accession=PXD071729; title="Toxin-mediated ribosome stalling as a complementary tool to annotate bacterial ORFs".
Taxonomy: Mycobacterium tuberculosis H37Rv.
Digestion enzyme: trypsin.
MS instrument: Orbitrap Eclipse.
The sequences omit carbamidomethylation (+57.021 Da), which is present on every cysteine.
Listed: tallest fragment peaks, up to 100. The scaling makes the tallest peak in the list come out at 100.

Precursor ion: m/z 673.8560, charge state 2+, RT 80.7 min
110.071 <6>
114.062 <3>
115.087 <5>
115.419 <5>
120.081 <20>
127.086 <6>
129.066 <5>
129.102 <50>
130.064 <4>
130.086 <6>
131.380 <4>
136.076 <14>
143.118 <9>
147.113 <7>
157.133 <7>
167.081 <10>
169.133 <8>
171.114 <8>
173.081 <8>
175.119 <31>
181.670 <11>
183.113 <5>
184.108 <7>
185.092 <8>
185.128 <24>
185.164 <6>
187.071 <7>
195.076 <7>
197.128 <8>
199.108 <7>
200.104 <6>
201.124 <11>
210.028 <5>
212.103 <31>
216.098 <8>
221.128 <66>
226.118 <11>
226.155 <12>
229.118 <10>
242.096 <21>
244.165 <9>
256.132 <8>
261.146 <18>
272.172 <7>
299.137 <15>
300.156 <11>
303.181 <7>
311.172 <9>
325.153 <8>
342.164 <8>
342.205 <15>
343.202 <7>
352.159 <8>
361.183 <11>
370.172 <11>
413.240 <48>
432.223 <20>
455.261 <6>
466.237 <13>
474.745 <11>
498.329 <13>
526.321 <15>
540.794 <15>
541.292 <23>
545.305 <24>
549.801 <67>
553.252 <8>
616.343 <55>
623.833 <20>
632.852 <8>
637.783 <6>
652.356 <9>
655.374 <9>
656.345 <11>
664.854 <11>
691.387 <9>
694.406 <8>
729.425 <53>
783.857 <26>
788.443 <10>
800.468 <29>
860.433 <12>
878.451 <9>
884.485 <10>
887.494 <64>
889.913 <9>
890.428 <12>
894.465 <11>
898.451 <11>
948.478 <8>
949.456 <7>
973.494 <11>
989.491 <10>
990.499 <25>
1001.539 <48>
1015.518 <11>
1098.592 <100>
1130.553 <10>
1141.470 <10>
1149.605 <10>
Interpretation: TFPNSALAIAGER (99%)
Modified residues: none | Backbone bonds with an ion: 10 of 12 | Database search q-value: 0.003 | Protein: Possible dioxygenase (Rv3161c, O53311) | Organism: Mycobacterium tuberculosis | Observed mass: 1345.697 Da | Termini: one end was not made by the enzyme
Fragment assignments: 120.08 imm F, 129.07 int. AG, 157.13 int. AL-CO, 175.12 y1, 184.11 int. PN-CO, 185.13 int. AL, 187.07 int. GE, 212.10 int. PN, 221.13 a2, 299.14 int. PNS, 361.18 y3, 370.17 int. PNSA, 432.22 y4, 540.79 y11-H2O++, 541.29 y11-NH3++, 545.31 y5, 549.80 y11++, 616.34 y6, 664.85 prec-H2O++, 729.43 y7, 800.47 y8, 887.49 y9, 1001.54 y10, 1098.59 y11